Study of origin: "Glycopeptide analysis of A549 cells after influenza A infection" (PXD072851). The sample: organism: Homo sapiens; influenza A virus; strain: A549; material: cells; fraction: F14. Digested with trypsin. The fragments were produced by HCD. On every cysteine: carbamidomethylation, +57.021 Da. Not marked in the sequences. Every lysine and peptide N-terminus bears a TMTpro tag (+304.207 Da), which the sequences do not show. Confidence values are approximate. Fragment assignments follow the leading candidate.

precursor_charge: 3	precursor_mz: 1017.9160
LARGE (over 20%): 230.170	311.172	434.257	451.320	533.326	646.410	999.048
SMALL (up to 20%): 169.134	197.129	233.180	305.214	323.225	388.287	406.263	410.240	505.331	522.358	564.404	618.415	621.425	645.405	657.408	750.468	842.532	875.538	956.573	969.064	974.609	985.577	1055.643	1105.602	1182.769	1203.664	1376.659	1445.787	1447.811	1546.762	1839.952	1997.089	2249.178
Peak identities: 451.320 is y1 +K, 522.358 is y2 +A, 621.425 is y3 +V, 750.468 is y4 +E, 1182.769 is y5 +K, 657.408 is y6++ +M, 1997.089 is y12, 999.048 is y12++, 1105.602 is y14++ +NV, 1203.664 is y16++ +PV, 434.257 is b1 +E, 533.326 is b2 +V, 646.410 is b3 +I, 842.532 is b5 +PV, 956.573 is b6 +N, 1055.643 is b7 +V, 406.263 is a1, 505.331 is a2, 618.415 is a3, 169.134 is internal-PV-CO, 197.129 is internal-PV, 311.172 is internal-PVN, 410.240 is internal-PVNV, 305.214 is whole tag
Peptide call: EVIPVNVPEAQEEMKEVAK (confidence 99%)
PTMs: only the fixed ones | Chemical formula: C117[13C]21H230N26[15N]6O41S | Calculated monoisotopic mass: 3050.7144 Da | Explained intensity: 80% | Cleavages seen: 12 of 18 | From protein: Bifunctional glutamate/proline--tRNA ligase (EPRS1, P07814) | Species: Homo sapiens | Observed mass: 3050.726 Da | Order not shown by the fragments: P4-V5, P8-E13